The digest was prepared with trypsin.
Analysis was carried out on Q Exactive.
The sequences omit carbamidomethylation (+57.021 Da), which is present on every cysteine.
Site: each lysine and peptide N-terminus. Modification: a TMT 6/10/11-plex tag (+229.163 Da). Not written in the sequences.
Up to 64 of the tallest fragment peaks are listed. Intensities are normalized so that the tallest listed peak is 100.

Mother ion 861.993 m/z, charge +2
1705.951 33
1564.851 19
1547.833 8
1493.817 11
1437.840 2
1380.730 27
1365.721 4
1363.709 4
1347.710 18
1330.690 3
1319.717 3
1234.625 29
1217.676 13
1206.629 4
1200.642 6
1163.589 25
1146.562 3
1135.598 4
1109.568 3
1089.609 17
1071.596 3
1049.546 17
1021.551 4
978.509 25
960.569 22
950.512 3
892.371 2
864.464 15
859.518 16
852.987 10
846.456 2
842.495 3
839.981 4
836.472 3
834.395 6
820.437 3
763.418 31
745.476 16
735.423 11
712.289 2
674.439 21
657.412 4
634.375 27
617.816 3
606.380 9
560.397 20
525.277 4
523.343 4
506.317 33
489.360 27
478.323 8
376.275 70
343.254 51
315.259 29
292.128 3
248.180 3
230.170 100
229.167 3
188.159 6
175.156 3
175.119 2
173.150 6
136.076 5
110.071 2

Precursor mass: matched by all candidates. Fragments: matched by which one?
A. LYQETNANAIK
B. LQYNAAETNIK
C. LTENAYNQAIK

Answer: A

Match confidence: 0.99
Explained peaks:
  376.275 y1
  489.360 y2
  560.397 y3
  674.439 y4
  745.476 y5
  859.518 y6
  960.569 y7
  1089.609 y8
  1217.676 y9
  1380.730 y10
  343.254 b1
  506.317 b2
  634.375 b3
  763.418 b4
  864.464 b5
  978.509 b6
  1049.546 b7
  1163.589 b8
  1234.625 b9
  1347.710 b10
  657.412 y4-NH3
  842.495 y6-NH3
  1071.596 y8-H2O
  1200.642 y9-NH3
  1363.709 y10-NH3
  846.456 b5-H2O
  1146.562 b8-NH3
  1330.690 b10-NH3
  315.259 a1
  478.323 a2
  606.380 a3
  735.423 a4
  836.472 a5
  950.512 a6
  1021.551 a7
  1135.598 a8
  1206.629 a9
  1319.717 a10
  852.987 p-H2O^2
  292.128 int(YQ)
  136.076 imm. Y
  230.170 cleaved tag